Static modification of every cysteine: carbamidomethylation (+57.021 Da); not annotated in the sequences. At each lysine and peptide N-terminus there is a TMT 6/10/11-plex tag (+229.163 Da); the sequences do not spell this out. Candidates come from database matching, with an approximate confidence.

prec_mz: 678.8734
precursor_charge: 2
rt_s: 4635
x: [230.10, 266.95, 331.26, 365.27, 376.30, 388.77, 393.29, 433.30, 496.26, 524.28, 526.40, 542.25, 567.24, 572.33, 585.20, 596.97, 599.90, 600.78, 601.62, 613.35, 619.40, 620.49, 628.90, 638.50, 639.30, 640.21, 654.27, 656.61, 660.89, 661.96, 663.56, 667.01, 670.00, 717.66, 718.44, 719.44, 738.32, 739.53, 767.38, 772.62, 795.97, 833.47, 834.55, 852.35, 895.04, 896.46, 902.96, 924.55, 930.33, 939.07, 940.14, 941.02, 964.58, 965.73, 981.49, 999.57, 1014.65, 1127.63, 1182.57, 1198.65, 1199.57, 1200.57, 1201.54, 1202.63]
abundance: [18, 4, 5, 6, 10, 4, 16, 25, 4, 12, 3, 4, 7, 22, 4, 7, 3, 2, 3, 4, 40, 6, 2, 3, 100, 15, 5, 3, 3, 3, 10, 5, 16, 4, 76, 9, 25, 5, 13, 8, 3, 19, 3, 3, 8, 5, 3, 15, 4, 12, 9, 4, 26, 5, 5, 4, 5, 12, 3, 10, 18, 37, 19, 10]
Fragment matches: 376.30 -> y1, 433.30 -> y2, 619.40 -> y3, 718.44 -> y4, 833.47 -> y5, 964.58 -> y6, 393.29 -> b1, 524.28 -> b2, 639.30 -> b3, 738.32 -> b4, 924.55 -> b5, 981.49 -> b6, 365.27 -> a1, 496.26 -> a2, 896.46 -> a5, 670.00 -> precursor-H2O^2, 620.49 -> y3 M+1, 640.21 -> b3 M+1, 719.44 -> y4 M+1, 834.55 -> y5 M+1, 965.73 -> y6 M+1
Peptide: YMDVWGK
Match probability: 99%
Formula: C58[13C]8H99N11[15N]2O15S; Monoisotopic mass: 1355.7313 Da; Cleavages seen: 6 of 6; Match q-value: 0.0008; Protein match: Immunoglobulin mu heavy chain (P0DOX6); Position in protein: 112-118; Taxon: Homo sapiens; Observed mass: 1355.732 Da

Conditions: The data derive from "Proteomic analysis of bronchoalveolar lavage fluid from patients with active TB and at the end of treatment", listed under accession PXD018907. Species sampled: Homo sapiens. Recorded for this sample: material: bronchoalveolar lavage fluid supernatant; mixed groups: active TB pretreatment and end of treatment in one TMT set; extract: albumin and IgG depleted, C18 StageTip fractionated peptides; fraction: fraction 6. Proteins were subjected to digestion with trypsin. Peptides were fragmented with CID and the spectra were recorded on Orbitrap Fusion Lumos. Low-resolution MS/MS; allow 0.5 m/z on fragment masses.